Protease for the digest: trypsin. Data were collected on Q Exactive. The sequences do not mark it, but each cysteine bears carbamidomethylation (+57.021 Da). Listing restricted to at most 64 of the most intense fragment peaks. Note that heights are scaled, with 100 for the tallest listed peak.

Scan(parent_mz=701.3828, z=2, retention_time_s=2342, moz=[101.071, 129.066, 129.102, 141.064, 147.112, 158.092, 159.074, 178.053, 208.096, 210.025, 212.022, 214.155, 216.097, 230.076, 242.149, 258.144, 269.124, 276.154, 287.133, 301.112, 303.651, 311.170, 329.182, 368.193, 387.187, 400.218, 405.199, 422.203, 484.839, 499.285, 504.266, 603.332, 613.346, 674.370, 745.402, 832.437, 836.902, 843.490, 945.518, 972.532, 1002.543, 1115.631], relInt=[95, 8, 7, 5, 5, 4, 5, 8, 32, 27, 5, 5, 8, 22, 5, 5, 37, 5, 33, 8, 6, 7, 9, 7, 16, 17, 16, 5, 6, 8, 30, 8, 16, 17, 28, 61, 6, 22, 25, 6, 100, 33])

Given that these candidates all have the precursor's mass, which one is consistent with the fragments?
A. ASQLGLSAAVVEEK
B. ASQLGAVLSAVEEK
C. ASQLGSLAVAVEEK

Chosen: A (ASQLGLSAAVVEEK). Totals of matched b and y ions: 14 for A, 10 for B and 12 for C.

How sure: secure, 99%
Peak identities: [(101.071, "immonium Q"), (129.102, "y1-18"), (141.064, "b2-18"), (147.112, "y1"), (159.074, "b2"), (214.155, "QL-28 internal"), (216.097, "SQ internal"), (242.149, "QL internal"), (258.144, "y2-18"), (269.124, "b3-18"), (276.154, "y2"), (287.133, "b3"), (311.170, "SQL-18 internal"), (329.182, "SQL internal"), (387.187, "y3-18"), (400.218, "b4"), (405.199, "y3"), (504.266, "y4"), (603.332, "y5"), (613.346, "y12-18^2"), (674.370, "y6"), (745.402, "y7"), (832.437, "y8"), (945.518, "y9"), (1002.543, "y10"), (1115.631, "y11")]